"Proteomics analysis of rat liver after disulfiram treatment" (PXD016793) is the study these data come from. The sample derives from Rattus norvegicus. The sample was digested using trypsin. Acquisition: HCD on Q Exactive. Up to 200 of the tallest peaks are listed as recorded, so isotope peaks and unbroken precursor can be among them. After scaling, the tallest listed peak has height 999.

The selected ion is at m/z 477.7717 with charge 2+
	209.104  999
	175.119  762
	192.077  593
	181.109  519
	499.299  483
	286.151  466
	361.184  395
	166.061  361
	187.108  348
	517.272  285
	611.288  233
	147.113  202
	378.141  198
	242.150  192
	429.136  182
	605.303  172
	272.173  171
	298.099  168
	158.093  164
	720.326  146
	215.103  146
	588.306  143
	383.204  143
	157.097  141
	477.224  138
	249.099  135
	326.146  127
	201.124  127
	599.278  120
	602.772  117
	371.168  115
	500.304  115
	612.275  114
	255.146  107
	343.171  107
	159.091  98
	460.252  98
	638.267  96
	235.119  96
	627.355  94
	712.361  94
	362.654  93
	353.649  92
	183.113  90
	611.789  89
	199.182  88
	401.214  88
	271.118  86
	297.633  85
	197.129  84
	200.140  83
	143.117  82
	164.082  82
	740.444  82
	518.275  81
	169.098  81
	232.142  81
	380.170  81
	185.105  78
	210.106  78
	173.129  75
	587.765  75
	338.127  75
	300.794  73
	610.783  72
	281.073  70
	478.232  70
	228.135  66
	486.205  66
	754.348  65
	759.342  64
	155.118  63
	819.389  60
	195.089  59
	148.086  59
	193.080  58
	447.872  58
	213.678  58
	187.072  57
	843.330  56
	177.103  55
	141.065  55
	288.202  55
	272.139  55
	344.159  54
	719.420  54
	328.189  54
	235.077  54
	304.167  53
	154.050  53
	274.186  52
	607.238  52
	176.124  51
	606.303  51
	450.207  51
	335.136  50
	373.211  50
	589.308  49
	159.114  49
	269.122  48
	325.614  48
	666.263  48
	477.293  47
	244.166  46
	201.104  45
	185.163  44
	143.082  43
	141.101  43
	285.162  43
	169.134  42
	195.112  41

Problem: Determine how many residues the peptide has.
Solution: 8 residues in total.

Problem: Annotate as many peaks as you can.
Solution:
* 158.093 = y1-NH3
* 175.119 = y1
* 176.124 = y1 isotope
* 187.108 = a2
* 215.103 = b2
* 272.139 = y2-NH3
* 328.189 = b3
* 499.299 = y4
* 500.304 = y4 isotope
* 627.355 = y5
* 740.444 = y6

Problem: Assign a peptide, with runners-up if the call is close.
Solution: DVLQPLNR [0.90]

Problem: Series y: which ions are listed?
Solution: y1, y4, y5 and y6.

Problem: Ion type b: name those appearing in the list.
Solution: b2 and b3.